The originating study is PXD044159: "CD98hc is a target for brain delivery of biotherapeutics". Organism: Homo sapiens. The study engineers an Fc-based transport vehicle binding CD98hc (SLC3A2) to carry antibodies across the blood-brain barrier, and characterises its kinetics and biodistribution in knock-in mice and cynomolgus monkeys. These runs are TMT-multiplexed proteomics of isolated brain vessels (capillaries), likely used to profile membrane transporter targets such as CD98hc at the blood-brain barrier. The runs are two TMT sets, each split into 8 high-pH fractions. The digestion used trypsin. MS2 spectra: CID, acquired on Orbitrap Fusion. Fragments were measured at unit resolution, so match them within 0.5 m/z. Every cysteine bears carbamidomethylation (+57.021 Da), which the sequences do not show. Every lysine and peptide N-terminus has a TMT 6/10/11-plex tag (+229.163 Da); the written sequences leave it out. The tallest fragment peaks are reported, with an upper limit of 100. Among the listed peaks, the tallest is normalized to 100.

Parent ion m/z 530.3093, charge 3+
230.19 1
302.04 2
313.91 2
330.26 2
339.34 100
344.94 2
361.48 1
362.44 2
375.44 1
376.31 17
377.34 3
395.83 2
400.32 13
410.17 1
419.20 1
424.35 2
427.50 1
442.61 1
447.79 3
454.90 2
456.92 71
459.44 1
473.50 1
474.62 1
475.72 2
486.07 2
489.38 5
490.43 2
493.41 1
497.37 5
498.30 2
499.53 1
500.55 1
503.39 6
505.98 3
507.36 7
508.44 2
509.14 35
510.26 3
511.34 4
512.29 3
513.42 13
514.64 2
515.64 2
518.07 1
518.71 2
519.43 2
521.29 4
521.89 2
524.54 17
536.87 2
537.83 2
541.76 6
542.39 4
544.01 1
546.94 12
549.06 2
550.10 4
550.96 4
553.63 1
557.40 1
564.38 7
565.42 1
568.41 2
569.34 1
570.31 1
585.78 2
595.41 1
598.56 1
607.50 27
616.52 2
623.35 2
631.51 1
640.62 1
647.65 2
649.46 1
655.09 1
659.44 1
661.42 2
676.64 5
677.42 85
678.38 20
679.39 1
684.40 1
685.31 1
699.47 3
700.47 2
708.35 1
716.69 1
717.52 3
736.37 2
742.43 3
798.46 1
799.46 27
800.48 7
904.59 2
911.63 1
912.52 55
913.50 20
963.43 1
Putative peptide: GLP[Oxidation]GTAGLP[Oxidation]GMK (55%)
Precursor neutral mass: 1587.906 Da
Interpreted peaks: y4^2 at 339.34 | y1 at 376.31 | y1 iso1 at 377.34 | b2 at 400.32 | b8-H2O^2 at 447.79 | b8^2 at 456.92 | y2-H2O at 489.38 | y2 at 507.36 | y2 iso1 at 508.44 | b3 or b9^2 at 513.42 | p-H2O^3 at 524.54 | y3 at 564.38 | y3 iso1 at 565.42 | b11^2 at 607.50 | y4 at 677.42 | y4 iso1 at 678.38 | b6 at 742.43 | b7 at 799.46 | b7 iso1 at 800.48 | b8 at 912.52 | b8 iso1 at 913.50